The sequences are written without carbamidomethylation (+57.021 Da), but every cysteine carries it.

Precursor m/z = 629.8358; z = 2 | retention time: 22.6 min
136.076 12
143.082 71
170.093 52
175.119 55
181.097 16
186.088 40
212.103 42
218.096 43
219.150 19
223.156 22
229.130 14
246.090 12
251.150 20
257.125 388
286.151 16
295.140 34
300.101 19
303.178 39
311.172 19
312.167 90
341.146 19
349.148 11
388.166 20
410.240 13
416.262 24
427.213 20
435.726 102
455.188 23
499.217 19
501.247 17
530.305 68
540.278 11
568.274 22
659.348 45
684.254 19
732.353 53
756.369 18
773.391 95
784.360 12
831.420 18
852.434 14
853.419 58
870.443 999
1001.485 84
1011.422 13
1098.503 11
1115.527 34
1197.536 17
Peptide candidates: no reliable match
Measured neutral mass: 1257.657 Da

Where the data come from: The sample was taken from Moorella thermoacetica ATCC 39073. Experimental condition: strain: ATCC 39073. Cleaved with trypsin. Measured on Orbitrap Fusion Lumos (HCD).